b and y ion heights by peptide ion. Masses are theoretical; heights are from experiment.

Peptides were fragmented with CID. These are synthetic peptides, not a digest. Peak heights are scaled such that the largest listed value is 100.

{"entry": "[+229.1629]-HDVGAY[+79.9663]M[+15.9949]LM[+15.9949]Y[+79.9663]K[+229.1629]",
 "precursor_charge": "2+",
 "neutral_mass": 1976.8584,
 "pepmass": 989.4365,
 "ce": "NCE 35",
 "peak_list": [[355.195,4,"b5++"],[367.229,20,"b1+"],[376.276,49,"y1+"],[482.256,100,"b2+"],[550.228,4,"b7++"],[581.324,55,"b3+"],[619.305,33,"y2+"],[635.249,3,"y6++"],[638.346,24,"b4+"],[680.287,1,"b9++"],[709.383,16,"b5+"],[748.812,8,"y9++"],[766.341,6,"y3+"],[801.802,11,"b10++"],[806.326,18,"y10++"],[879.425,20,"y4+"],[952.413,41,"b6+"],[1026.460,18,"y5+"],[1099.448,8,"b7+"],[1212.532,7,"b8+"],[1269.490,9,"y6+"],[1340.527,5,"y7+"],[1359.568,6,"b9+"],[1397.548,59,"y8+"],[1496.617,34,"y9+"],[1602.597,22,"b10+"],[1611.644,13,"y10+"]]}

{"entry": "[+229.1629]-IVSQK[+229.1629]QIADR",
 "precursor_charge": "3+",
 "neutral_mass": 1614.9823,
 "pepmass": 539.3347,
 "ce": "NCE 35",
 "peak_list": [[175.119,9,"y1+"],[343.254,6,"b1+"],[361.183,1,"y3+"],[442.323,4,"b2+"],[474.267,3,"y4+"],[480.295,1,"y6++"],[507.839,9,"b5++"],[529.355,2,"b3+"],[571.869,10,"b6++"],[587.841,4,"y8++"],[602.326,1,"y5+"],[628.411,14,"b7++"],[637.375,16,"y9++"],[657.413,1,"b4+"],[663.929,9,"b8++"],[721.443,100,"b9++"]]}

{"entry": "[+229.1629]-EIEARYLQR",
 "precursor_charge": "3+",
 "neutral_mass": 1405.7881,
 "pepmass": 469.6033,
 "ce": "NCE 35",
 "peak_list": [[175.119,2,"y1+"],[303.178,1,"y2+"],[359.213,4,"b1+"],[403.735,100,"y6++"],[414.742,3,"b5++"],[416.262,2,"y3+"],[472.297,1,"b2+"],[524.799,3,"y8++"],[552.816,4,"b7++"],[579.325,4,"y4+"],[601.339,35,"b3+"],[616.845,12,"b8++"]]}

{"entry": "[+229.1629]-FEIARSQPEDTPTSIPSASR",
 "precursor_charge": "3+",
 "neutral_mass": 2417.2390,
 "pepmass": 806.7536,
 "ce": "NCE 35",
 "peak_list": [[377.239,2,"b1+"],[423.755,2,"b5++"],[458.248,1,"y9++"],[506.281,4,"b2+"],[517.273,7,"y5+"],[531.301,4,"b7++"],[579.827,1,"b8++"],[619.365,2,"b3+"],[630.357,2,"y6+"],[644.348,8,"b9++"],[690.402,2,"b4+"],[701.862,100,"b10++"],[717.389,2,"y7+"],[743.363,2,"y14++"],[752.386,9,"b11++"],[786.879,2,"y15++"],[818.437,1,"y8+"],[851.436,2,"b13++"],[894.952,5,"b14++"],[900.448,1,"y17++"],[915.489,9,"y9+"],[933.536,1,"b6+"],[951.494,7,"b15++"],[956.990,5,"y18++"],[1016.537,34,"y10+"],[1021.511,4,"y19++"],[1061.594,2,"b7+"],[1079.055,1,"b18++"],[1122.571,3,"b19++"],[1131.564,16,"y11+"],[1357.659,2,"y13+"]]}

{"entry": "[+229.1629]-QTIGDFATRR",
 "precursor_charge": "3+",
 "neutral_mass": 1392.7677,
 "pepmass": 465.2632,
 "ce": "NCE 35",
 "peak_list": [[175.119,7,"y1+"],[216.638,1,"y3++"],[252.156,1,"y4++"],[325.690,100,"y5++"],[358.229,4,"b1+"],[383.204,2,"y6++"],[411.714,1,"y7++"],[432.268,4,"y3+"],[503.305,3,"y4+"],[518.780,2,"y9++"],[572.361,4,"b3+"],[610.335,11,"b9++"],[629.382,2,"b4+"],[650.373,2,"y5+"],[744.409,39,"b5+"],[891.477,1,"b6+"]]}